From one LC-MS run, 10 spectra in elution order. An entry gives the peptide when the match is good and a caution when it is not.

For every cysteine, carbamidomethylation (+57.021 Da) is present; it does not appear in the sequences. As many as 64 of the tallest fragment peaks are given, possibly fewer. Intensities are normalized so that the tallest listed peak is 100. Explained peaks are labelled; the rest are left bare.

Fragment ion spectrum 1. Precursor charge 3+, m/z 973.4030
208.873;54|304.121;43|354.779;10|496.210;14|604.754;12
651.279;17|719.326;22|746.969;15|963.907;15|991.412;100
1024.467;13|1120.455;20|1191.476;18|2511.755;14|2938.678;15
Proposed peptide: none found

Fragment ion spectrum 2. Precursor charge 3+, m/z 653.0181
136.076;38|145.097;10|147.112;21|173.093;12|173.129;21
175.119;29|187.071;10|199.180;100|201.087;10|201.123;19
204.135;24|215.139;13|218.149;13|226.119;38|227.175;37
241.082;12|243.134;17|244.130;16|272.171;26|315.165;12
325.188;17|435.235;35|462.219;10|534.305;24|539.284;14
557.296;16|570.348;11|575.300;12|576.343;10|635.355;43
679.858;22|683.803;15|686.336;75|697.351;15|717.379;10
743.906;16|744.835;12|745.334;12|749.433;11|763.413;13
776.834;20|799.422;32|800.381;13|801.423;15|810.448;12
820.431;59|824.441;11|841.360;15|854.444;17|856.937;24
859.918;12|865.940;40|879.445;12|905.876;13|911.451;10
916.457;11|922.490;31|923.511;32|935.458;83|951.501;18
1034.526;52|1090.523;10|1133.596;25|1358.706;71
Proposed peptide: no reliable match

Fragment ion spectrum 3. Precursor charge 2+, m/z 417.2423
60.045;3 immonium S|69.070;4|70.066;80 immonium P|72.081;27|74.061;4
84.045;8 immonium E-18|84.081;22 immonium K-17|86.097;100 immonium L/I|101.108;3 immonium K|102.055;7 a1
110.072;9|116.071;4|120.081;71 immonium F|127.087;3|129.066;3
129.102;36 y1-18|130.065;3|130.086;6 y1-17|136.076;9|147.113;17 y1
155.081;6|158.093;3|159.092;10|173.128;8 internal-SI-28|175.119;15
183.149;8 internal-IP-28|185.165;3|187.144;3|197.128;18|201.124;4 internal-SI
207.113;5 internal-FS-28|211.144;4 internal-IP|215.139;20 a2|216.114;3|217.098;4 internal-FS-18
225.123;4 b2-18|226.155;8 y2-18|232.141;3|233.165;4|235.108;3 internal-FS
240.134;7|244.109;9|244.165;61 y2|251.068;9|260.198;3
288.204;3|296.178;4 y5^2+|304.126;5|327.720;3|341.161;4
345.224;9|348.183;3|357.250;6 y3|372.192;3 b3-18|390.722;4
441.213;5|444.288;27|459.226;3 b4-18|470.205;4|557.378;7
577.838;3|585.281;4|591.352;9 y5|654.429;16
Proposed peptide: ELFSIPK - high, 85%
Precursor error: +0.7 ppm
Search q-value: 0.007
Residues whose order the peaks leave open: E1-L2, F3-S4

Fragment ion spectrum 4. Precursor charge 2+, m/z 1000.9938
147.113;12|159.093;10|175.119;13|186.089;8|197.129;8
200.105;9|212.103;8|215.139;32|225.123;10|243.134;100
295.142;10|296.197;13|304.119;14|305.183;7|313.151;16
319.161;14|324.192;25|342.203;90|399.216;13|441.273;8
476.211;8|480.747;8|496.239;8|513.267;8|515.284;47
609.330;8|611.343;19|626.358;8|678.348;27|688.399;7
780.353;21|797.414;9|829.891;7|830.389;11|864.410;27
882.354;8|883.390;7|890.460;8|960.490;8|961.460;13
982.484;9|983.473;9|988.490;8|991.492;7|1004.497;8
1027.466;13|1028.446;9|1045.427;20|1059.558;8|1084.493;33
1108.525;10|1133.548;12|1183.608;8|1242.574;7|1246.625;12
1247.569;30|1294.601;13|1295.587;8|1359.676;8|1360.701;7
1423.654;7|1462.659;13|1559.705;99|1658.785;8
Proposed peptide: no confident match
Several fragments fit a peptide of similar m/z: ELVVPSQYGYGEYPVGDK (2+), giving y1 147.113, b2 243.134, y3 319.161, b3 342.203, b4 441.273, y5 515.284, y6 678.348, y8 864.410, y9 1027.466, y10 1084.493, y14 1559.705

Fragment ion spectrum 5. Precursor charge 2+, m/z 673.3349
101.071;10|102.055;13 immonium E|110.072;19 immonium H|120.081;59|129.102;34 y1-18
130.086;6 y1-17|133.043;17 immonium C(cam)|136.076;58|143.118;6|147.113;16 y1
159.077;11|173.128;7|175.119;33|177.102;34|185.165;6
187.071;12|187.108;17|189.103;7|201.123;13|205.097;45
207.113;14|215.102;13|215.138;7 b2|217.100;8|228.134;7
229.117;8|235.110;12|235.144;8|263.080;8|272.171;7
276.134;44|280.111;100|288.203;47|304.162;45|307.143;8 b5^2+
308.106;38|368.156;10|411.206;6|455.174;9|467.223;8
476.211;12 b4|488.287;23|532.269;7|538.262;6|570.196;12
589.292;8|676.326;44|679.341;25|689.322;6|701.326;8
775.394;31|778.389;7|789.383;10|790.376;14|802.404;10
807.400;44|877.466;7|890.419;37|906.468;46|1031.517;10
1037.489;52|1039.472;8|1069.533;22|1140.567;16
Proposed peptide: TICTHVENMIK - very low, 35%

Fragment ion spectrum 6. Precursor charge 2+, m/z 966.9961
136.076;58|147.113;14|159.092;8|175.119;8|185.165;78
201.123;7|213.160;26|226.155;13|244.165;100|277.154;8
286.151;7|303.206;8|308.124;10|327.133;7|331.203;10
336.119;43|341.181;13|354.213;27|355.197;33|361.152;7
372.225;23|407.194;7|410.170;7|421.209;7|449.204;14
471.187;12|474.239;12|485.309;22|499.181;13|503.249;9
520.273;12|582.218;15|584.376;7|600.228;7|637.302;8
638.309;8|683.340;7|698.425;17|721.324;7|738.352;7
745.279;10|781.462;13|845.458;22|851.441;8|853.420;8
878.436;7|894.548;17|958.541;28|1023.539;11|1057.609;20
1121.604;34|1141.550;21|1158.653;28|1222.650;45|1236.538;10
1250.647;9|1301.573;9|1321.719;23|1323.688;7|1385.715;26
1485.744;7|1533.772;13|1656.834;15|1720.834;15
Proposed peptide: unassigned

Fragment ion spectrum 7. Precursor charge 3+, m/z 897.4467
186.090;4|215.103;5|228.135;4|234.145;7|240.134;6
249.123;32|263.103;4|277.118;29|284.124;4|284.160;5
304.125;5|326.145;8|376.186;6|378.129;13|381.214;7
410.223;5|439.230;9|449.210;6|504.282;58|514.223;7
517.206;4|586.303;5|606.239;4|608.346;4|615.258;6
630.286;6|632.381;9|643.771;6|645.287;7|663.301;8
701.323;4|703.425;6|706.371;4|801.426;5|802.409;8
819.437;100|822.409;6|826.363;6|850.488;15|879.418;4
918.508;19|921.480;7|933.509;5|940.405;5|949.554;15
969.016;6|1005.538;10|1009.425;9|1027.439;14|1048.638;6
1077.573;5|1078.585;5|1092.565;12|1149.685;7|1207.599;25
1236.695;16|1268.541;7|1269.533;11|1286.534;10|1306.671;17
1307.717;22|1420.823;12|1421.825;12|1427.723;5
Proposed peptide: not identified
Several fragments fit a peptide of similar m/z: FEFDDVAADCVLASTVVFAKPPYK (3+), giving b2 277.118, y4 504.282, y5 632.381, y7 850.488, y8 949.554, y11 1236.695, y13 1420.823

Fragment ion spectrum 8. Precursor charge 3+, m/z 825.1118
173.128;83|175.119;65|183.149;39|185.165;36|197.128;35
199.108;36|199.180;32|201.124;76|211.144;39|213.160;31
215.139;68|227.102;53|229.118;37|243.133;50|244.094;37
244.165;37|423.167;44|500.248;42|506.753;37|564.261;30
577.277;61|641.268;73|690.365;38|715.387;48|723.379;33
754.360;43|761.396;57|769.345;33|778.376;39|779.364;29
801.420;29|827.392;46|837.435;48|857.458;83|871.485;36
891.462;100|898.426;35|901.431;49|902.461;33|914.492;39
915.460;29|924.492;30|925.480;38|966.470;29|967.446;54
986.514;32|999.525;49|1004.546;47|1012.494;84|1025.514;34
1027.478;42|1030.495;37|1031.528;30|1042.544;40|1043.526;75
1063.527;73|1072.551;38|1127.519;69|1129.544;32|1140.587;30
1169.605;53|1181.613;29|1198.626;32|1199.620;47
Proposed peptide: unassigned

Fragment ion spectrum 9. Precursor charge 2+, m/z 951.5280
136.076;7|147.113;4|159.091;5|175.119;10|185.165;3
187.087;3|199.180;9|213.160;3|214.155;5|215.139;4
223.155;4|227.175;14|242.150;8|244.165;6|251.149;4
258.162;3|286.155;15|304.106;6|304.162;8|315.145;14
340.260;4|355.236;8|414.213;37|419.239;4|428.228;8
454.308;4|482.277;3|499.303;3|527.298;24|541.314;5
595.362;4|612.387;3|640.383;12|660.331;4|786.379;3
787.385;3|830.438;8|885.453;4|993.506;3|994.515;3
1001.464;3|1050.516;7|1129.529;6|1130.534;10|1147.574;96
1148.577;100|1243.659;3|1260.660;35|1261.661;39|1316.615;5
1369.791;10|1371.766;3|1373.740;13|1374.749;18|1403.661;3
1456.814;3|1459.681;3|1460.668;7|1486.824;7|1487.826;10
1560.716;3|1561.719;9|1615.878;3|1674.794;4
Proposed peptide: no reliable match
Several fragments fit a peptide of similar m/z: VWQLILPGYGLGAVEER (2+), giving y1 175.119, b2 286.155, y2 304.162, b3 414.213, b4 527.298, b5 640.383, y6 660.331, y8 830.438, y9 993.506, y10 1050.516, y11 1147.574, y12 1260.660, y13 1373.740, y14 1486.824

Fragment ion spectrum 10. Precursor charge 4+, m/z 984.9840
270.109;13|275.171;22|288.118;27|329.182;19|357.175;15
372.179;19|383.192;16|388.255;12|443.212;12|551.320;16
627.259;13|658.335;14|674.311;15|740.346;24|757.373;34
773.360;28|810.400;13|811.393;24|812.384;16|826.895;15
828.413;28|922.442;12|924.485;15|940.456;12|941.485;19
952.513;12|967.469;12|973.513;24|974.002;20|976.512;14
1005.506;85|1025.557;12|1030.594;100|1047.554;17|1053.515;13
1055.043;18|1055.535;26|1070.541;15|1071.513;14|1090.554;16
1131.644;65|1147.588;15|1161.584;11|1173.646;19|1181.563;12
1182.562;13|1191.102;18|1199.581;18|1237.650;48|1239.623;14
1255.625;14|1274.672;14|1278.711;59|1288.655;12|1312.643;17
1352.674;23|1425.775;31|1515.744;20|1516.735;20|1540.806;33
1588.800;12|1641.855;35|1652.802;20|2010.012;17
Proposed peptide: no peptide assigned

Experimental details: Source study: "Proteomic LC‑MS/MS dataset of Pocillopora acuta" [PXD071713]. Sample species: Pocillopora acuta. Sample details: material: whole larvae (pool of 10); time: stage 4 settler. Cleavage enzyme: trypsin. Instrument = Q Exactive HF; fragmentation = HCD.